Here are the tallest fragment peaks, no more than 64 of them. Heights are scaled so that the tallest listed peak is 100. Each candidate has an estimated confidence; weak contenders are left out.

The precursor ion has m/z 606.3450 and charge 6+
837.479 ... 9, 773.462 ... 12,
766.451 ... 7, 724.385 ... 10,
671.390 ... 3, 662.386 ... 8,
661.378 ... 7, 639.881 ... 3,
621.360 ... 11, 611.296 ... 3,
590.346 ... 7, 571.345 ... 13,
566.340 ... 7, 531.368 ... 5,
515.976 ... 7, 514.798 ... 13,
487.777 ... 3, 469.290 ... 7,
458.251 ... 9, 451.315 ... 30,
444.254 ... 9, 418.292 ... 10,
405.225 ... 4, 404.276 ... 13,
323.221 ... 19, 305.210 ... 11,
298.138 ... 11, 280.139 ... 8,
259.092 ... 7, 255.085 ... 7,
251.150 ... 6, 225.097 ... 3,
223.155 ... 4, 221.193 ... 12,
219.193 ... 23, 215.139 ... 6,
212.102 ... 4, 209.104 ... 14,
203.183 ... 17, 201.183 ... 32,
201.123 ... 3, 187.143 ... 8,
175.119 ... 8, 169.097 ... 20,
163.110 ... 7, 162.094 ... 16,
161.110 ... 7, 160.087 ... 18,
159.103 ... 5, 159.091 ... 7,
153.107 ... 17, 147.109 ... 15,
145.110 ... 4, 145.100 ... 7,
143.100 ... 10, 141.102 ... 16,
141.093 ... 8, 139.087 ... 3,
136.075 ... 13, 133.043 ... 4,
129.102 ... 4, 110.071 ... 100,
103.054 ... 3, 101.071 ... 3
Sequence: [+304.2054]-LLSHC[+57.0215]LLVTLAAHLPAEFTPAVHASLDK[+304.2054]
Confidence: fairly confident, 90%
Mods: an iTRAQ 8-plex tag on the N-terminus, carbamidomethylation on C5 and an iTRAQ 8-plex tag on K28; Calculated monoisotopic mass: 3632.0374 Da; Mass error: -3.0 ppm; Cleavages seen: 12 of 27; Species: Homo sapiens; Neutral mass: 3632.026 Da
Peak annotations: 110.071 [H immonium], 133.043 [C(cam) immonium], 280.139 [internal AAH], 298.138 [internal PAE], 305.210 [cleaved tag], 418.292 [b1], 451.315 [y1], 458.251 [b5(2+)], 487.777 [y6(2+)], 514.798 [b6(2+)], 531.368 [b2], 566.340 [y2], 571.345 [b7(2+)], 621.360 [y9(2+)], 662.386 [b9-H2O(2+)], 671.390 [b9(2+)], 766.451 [y4], 837.479 [y5]

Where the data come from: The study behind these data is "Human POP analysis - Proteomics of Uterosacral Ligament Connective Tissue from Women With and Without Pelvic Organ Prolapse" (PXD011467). The analysed material came from Homo sapiens. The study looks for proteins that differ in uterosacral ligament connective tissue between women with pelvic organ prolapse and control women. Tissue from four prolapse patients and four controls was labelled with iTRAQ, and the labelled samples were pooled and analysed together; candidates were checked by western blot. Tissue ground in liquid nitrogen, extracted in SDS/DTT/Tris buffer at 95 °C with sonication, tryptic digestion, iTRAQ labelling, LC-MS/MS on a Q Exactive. Recorded for this sample: material: uterosacral ligament connective tissue. Proteins were digested with trypsin. Recorded on Q Exactive.